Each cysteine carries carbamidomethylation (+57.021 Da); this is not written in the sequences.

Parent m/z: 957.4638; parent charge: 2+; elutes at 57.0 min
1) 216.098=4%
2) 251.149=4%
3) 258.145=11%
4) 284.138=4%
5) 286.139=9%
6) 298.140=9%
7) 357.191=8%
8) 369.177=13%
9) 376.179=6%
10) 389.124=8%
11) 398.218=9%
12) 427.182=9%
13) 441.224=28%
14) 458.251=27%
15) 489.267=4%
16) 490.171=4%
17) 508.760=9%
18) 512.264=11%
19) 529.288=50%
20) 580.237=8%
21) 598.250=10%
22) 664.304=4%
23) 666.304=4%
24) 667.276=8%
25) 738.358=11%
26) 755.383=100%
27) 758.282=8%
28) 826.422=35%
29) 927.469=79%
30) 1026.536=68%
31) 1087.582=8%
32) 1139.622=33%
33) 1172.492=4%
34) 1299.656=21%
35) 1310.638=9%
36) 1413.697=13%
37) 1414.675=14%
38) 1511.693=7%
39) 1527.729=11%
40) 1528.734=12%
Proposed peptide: DGLTNNCIVTAPEAPWR (99%)
Mods: only the fixed ones | Elemental formula: C82H128N24O27S | Mass error: +1.5 ppm | Cleavages seen: 11 of 16 | Protein's organism: Leishmania mexicana | Stretches of unproven order: D1-L3, P12-E13, P15-R17
Annotation:
* 216.10 = int TN
* 258.15 = a3
* 284.14 = int PW
* 286.14 = b3
* 298.14 = int APE
* 369.18 = b4-H2O
* 389.12 = int NNC
* 441.22 = y3-NH3
* 458.25 = y3
* 490.17 = int TNNC
* 512.26 = y4-NH3
* 529.29 = y4
* 598.25 = b6-NH3
* 738.36 = y6-NH3
* 755.38 = y6
* 758.28 = b7-NH3
* 826.42 = y7
* 927.47 = y8
* 1026.54 = y9
* 1139.62 = y10
* 1299.66 = y11
* 1413.70 = y12
* 1527.73 = y13
* 1528.73 = y13 M+1

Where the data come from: The sample was prepared from Leishmania mexicana MHOM/GT/2001/U1103. The sample: strain: MHOM/GT/2001/U1103 Cas9 T7; material: flagellar skeletons (axonemes) of promastigotes; genotype: parental (Cas9 T7); extract: detergent- and salt-insoluble flagellar skeleton fraction. The digesting enzyme was trypsin. The instrument in this experiment was Q Exactive; ions were fragmented by HCD.